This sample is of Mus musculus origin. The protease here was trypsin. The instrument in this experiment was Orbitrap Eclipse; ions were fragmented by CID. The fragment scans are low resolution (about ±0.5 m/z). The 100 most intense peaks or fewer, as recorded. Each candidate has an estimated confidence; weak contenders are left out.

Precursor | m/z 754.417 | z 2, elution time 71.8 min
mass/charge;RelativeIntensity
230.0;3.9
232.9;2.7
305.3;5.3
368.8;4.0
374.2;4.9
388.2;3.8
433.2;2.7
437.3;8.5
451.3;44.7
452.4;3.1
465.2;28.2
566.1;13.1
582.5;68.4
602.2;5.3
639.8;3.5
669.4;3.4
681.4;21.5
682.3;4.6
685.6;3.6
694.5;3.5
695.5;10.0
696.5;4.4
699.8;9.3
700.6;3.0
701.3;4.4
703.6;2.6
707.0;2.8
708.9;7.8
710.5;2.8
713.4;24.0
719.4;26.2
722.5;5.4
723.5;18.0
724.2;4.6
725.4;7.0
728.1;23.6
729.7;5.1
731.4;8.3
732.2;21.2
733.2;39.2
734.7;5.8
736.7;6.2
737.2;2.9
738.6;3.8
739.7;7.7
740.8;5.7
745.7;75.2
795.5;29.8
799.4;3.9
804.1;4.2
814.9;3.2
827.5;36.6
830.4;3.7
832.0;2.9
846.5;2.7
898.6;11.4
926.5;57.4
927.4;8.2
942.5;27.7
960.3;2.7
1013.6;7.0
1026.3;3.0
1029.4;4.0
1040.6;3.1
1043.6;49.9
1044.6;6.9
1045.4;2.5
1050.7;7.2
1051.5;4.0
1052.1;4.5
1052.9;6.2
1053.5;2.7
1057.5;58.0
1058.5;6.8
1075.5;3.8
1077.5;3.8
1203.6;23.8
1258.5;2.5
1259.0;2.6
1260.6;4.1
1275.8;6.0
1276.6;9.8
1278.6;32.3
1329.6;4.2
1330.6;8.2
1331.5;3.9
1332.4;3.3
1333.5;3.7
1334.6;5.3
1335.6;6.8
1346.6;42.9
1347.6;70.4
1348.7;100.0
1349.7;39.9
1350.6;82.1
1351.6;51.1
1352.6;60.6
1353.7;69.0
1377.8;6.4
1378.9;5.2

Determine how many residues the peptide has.
A total of 7 residues.

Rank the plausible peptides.
1. [+304.2071]-C[+57.0215]TFNVMK[+304.2071] - 99%

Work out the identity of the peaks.
437.3 a1+, 451.3 y1+, 452.4 y1+ isotope, 465.2 b1+, 566.1 b2+, 582.5 y2+, 681.4 y3+, 682.3 y3+ isotope, 713.4 b3+, 745.7 p-H2O++, 795.5 y4+, 799.4 a4+, 827.5 b4+, 926.5 b5+, 927.4 b5+ isotope, 942.5 y5+, 1043.6 y6+, 1044.6 y6+ isotope, 1057.5 b6+, 1058.5 b6+ isotope

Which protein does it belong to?
Rod cGMP-specific 3',5'-cyclic phosphodiesterase subunit alpha (Pde6a, P27664), residues 77 to 83.